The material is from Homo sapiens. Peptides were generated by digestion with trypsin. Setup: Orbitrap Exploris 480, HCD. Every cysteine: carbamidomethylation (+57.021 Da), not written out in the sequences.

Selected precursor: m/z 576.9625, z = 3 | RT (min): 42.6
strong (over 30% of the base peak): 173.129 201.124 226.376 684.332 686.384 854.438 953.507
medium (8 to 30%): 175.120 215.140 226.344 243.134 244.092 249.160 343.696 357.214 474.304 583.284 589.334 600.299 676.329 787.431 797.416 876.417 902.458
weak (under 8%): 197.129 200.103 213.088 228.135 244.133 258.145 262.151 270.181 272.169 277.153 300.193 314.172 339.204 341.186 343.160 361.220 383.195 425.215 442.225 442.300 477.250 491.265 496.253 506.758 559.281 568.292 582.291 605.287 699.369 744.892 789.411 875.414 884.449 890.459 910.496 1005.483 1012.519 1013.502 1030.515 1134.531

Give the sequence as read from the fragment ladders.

Precursor m/z 576.9625 at 3+ works out to 1727.866 Da neutral mass.

y series from the C-terminal end, starting value H2O + H+ (19.018):
y1 175.120: +156.102 = R
y2 262.151: +87.031 = S
y3 361.220: +99.069 = V
y4 474.304: +113.084 = L/I
y5 589.334: +115.030 = D
y6 686.384: +97.050 = P
y7 787.431: +101.047 = T
y8 902.458: +115.027 = D
y9 1030.515: +128.057 = Q
Last y ion to MH+: 698.36 = an open gap

b ions in order from the N-terminus, measured from a proton (1.007):
b2 243.134: +242.127 = a gap (could be E + L/I, or K + N, in either order)
b3 314.172: +71.038 = A
b4 442.225: +128.053 = Q
b6 600.299: +158.074 = a gap (could be A + S, or G + T, in either order)
b7 699.369: +99.070 = V

Sequence with mass gaps: [gap 242.127]AQ[gap 158.074]VQDTPDLVSR. L is written for L/I.

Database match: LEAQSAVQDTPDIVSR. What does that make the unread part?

242.127: LE, 242.127 by calculation
158.074: SA, 158.069 by calculation
The peptide's calculated mass is 1727.869 Da.

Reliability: very high, 99%
Assignments: 175.120 (y1), 262.151 (y2), 361.220 (y3), 474.304 (y4), 589.334 (y5), 686.384 (y6), 343.696 (y6(2+)), 787.431 (y7), 902.458 (y8), 1030.515 (y9), 496.253 (y14(3+)), 243.134 (b2), 314.172 (b3), 442.225 (b4), 600.299 (b6), 699.369 (b7), 884.449 (y8-H2O), 506.758 (y9-H2O(2+)), 582.291 (b6-H2O), 215.140 (a2), 258.145 (int(SAV)), 300.193 (int(IVS)), 343.160 (int(VQD))